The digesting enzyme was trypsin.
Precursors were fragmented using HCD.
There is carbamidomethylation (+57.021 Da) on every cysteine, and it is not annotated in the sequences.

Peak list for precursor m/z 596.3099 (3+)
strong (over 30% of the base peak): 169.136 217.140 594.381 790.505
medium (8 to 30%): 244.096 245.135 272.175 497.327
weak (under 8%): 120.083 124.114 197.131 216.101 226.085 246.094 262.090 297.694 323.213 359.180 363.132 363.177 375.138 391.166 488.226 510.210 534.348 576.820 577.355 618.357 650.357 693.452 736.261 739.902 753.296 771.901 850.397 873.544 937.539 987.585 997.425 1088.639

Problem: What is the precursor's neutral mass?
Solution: The expression (m/z − 1.00728) × 3 evaluates to 1785.908 Da.

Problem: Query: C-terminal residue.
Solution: Arginine, R.

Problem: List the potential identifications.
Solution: LMNEFTNM[Oxidation]PVPPKPR - 0.99

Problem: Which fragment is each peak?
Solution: 272.175 (y2), 497.327 (y4), 594.381 (y5), 297.694 (y5 2+), 693.452 (y6), 790.505 (y7), 937.539 (y8), 576.820 (y10 2+), 650.357 (y11 2+), 771.901 (y13 2+), 245.135 (b2), 359.180 (b3), 488.226 (b4), 850.397 (b7), 997.425 (b8), 577.355 (y5-NH3), 873.544 (y8-CH4SO), 987.585 (y9-CH4SO), 1088.639 (y10-CH4SO), 618.357 (y11-CH4SO 2+), 739.902 (y13-CH4SO 2+), 217.140 (a2), 169.136 (int. PV-CO), 197.131 (int. PV), 216.101 (int. TN), 226.085 (int. NE-H2O), 244.096 (int. NE), 246.094 (int. MN), 262.090 (int. NM[Oxidation]), 323.213 (int. PPK), 375.138 (int. MNE), 391.166 (int. NEF), 510.210 (int. FTNM[Oxidation]), 120.083 (imm F)

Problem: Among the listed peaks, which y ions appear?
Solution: y2, y4, y5, y6, y7, y8, y10, y11 and y13.